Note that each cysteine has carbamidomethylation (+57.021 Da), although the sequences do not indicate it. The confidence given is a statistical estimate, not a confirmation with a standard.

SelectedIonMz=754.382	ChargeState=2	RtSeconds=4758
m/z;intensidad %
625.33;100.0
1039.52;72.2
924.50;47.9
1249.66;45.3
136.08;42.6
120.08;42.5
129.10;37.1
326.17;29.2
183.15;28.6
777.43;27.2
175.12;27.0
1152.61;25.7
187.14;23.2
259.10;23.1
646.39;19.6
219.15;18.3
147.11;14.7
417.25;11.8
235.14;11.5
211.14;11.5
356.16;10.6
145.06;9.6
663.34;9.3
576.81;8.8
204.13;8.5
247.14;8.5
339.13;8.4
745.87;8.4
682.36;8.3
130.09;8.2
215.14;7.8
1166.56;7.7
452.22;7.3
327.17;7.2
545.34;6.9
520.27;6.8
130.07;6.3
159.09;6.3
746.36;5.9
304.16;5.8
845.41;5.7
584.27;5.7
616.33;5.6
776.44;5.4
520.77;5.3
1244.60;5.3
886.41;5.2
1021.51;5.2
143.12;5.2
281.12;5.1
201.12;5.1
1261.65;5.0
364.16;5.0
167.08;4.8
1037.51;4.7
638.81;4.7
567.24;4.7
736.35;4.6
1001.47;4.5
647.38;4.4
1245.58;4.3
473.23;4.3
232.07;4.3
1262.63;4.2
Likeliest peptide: SGNPLDFMTKLER, confident, 99%
Modified residues: none
Chemical formula: C65H106N18O21S
Explained intensity: 66%
Cleavages seen: 11 of 12
Species: Dicentrarchus labrax
Precursor neutral mass: 1506.749 Da
Specificity: one end was not made by the enzyme
Residues whose order the peaks leave open: S1-G2
Fragment ions:
* 120.08 = F immonium
* 145.06 = b2
* 175.12 = y1
* 183.15 = int(PL-CO)
* 211.14 = int(PL)
* 259.10 = b3
* 304.16 = y2
* 326.17 = int(PLD)
* 339.13 = b4-NH3
* 356.16 = b4
* 417.25 = y3
* 452.22 = b5-NH3
* 520.27 = y8 2+
* 545.34 = y4
* 567.24 = b6-NH3
* 576.81 = y9 2+
* 584.27 = b6
* 616.33 = y10-H2O 2+
* 625.33 = y10 2+
* 646.39 = y5
* 682.36 = y11 2+
* 745.87 = prec-NH3 2+
* 777.43 = y6
* 924.50 = y7
* 1021.51 = y8-H2O
* 1039.52 = y8
* 1152.61 = y9
* 1249.66 = y10

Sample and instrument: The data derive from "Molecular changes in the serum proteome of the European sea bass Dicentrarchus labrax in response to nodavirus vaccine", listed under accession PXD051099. Species of origin: Dicentrarchus labrax. Sample details: material: blood serum. Enzyme: trypsin. The peptides were measured on Orbitrap Exploris 480.